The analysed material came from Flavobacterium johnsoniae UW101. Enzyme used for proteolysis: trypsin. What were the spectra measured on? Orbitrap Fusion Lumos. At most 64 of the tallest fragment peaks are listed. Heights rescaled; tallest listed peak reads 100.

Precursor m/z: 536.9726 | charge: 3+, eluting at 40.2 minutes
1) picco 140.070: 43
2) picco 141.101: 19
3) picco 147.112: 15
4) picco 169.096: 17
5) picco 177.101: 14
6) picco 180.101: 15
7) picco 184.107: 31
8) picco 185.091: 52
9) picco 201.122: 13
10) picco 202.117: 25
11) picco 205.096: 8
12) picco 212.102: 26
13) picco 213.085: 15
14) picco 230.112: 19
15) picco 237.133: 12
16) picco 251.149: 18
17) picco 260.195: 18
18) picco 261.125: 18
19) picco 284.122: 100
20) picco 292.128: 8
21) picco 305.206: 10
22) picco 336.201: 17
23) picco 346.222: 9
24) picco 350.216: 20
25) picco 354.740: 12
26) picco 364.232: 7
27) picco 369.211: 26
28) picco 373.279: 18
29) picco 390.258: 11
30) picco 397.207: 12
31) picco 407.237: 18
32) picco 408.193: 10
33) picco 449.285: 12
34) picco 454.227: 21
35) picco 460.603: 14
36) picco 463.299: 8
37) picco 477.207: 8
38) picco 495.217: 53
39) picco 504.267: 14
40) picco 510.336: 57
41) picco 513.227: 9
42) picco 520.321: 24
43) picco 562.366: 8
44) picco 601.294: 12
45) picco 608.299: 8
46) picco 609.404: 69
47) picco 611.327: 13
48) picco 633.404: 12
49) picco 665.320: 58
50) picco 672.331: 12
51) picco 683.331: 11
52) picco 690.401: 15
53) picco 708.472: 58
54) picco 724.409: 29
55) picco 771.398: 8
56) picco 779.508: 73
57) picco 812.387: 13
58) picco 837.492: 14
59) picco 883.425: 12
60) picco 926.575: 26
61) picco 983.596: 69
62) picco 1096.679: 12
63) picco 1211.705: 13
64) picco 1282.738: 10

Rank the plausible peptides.
QTPADIGFAVVHILK
Certainty: confident

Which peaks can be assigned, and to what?
int(PA-CO)	141.101
y(1)+	147.112
int(PA)	169.096
int(GF-CO)	177.101
a(2)+	202.117
int(GF)	205.096
b(2)-H2O+	212.102
b(2)-NH3+	213.085
b(2)+	230.112
int(VH)	237.133
int(HI)	251.149
y(2)+	260.195
int(PAD)	284.122
y(5)++	305.206
int(VVH)	336.201
y(6)-NH3++	346.222
int(VHI)	350.216
y(6)++	354.740
int(HIL)	364.232
y(3)+	373.279
y(7)++	390.258
int(PADI)	397.207
int(AVVH)	407.237
int(VVHI)	449.285
int(PADIG)	454.227
y(13)+++	460.603
int(VHIL)	463.299
b(5)-H2O+	495.217
y(4)+	510.336
b(5)+	513.227
int(PADIGF)	601.294
b(6)-H2O+	608.299
y(5)+	609.404
b(7)-H2O+	665.320
b(7)+	683.331
y(13)++	690.401
y(6)+	708.472
y(7)+	779.508
b(8)-H2O+	812.387
b(9)-H2O+	883.425
y(8)+	926.575
y(9)+	983.596
y(10)+	1096.679
y(11)+	1211.705
y(12)+	1282.738